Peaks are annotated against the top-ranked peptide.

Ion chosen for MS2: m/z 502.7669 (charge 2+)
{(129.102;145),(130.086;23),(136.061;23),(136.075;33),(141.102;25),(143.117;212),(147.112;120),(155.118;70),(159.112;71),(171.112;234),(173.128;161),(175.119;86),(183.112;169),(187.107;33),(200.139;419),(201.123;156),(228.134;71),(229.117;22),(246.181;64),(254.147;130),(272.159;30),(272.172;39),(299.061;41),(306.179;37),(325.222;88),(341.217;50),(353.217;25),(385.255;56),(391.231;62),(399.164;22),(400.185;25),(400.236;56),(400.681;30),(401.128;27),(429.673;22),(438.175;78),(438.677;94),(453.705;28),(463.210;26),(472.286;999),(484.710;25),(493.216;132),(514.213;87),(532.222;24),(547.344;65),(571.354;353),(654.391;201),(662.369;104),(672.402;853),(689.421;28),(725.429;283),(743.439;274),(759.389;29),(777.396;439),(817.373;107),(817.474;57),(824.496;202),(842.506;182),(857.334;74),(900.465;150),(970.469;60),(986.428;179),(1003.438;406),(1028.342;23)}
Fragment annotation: {"y1 +K": 147.112, "y2 +V": 246.181, "y5 +TSL": 547.344, "y6 +D": 662.369, "y7 +D": 777.396, "b2 +NL": 228.134, "y1-H2O": 129.102, "y1-NH3": 130.086, "y7-H2O": 759.389, "a2": 200.139}
Best hit: NLDDTSLVK, 0.98
Theoretical neutral mass: 1003.5186 Da
Matched intensity: 18%
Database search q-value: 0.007
Order taken from the database: N1-L2, T5-L7

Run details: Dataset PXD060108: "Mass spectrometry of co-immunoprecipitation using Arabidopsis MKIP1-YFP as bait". Organism(s): Arabidopsis thaliana. The sample: strain: Col-0; extract: anti-YFP co-immunoprecipitate. Protein digestion was performed with trypsin. Acquisition was done on Q Exactive. Fragment m/z values are singly charged equivalents where a charge could be assigned, and as recorded otherwise.